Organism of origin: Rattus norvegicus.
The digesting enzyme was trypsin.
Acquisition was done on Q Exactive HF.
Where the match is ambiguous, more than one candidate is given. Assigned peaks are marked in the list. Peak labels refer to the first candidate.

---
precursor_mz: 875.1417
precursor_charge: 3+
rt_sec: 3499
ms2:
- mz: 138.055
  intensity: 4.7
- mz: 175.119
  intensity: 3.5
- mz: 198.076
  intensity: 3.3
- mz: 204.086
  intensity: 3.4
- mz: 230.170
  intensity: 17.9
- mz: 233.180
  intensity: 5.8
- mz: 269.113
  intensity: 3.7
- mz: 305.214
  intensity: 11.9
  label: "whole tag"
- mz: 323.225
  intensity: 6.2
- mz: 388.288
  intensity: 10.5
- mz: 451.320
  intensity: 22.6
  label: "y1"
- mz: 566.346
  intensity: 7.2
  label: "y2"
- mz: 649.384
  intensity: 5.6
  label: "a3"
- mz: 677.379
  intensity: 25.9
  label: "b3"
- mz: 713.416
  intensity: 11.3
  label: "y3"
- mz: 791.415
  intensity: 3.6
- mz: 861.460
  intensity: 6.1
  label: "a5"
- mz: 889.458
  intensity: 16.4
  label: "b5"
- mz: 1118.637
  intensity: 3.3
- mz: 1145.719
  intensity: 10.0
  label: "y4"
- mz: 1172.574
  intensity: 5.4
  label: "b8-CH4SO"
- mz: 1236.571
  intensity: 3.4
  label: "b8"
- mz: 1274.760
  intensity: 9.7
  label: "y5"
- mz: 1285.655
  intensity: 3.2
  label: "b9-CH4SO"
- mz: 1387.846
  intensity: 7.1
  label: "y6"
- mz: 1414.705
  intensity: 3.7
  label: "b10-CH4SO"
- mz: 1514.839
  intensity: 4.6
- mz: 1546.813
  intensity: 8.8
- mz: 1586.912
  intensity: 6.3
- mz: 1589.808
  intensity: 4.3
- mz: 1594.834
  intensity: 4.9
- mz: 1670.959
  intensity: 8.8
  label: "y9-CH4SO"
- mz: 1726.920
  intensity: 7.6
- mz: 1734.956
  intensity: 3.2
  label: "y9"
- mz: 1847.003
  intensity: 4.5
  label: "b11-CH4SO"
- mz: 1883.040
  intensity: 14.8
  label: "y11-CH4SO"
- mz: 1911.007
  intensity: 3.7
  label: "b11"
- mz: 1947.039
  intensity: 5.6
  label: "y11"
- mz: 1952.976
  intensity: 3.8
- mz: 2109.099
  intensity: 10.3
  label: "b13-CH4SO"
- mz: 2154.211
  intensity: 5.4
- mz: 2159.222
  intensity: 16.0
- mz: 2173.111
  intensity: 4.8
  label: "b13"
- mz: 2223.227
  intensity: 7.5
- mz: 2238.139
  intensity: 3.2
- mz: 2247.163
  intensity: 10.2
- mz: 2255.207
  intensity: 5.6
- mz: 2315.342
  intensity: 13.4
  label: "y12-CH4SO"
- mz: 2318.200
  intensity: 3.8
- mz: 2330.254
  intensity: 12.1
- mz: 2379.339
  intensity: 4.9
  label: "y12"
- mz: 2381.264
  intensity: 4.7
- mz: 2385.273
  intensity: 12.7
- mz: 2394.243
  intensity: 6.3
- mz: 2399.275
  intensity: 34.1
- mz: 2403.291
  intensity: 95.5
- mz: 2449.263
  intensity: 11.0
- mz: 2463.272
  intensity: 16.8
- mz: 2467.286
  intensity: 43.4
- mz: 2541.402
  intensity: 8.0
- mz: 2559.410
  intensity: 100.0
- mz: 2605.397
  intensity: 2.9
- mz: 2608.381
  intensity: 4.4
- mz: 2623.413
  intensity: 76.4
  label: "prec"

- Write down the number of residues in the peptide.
  It has 14 residues.

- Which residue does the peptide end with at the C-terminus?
  K, lysine.

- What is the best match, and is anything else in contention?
  (+42.01)-SDK(+304.21)PDM(+15.99)AEIEK(+304.21)FDK(+304.21)
Probability: 0.99
Close rivals: none

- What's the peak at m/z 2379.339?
  What appears at m/z 2379.339 is y12, namely the last 12 residues (KPDMAEIEKFDK), charge 1+.

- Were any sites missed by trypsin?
  1 (after K11).